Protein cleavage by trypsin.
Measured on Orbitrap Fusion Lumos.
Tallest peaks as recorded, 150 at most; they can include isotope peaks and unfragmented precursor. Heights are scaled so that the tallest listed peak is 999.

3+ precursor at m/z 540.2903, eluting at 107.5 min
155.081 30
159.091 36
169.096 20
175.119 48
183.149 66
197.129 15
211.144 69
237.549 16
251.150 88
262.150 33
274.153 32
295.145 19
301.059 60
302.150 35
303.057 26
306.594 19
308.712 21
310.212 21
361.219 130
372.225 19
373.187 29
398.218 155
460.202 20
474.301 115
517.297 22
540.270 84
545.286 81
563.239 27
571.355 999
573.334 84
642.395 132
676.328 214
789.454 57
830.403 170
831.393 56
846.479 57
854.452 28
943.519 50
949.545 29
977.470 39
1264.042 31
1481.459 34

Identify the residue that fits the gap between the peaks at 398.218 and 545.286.
The separation is 147.068, consistent with phenylalanine (F) at residue mass 147.068.

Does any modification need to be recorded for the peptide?
No, nothing to report.

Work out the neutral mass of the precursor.
The value is 1617.849 Da, the product of (m/z − 1.00728) and 3.

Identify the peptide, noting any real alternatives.
1) LHFFMPGFAPLVSR [secure]

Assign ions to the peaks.
y1 175.119; y2 262.150; y3 361.219; y4 474.301; y5 571.355; y6 642.395; y7 789.454; y8 846.479; y9 943.519; b2 251.150; b3 398.218; b4 545.286; b5 676.328; b7 830.403; b8 977.470; int(PG) 155.081; int(AP) 169.096; int(PL-CO) 183.149; int(PL) 211.144; int(FF) 295.145; int(PGF) 302.150; int(PLV) 310.212; int(PGFA) 373.187; int(HFFM) 563.239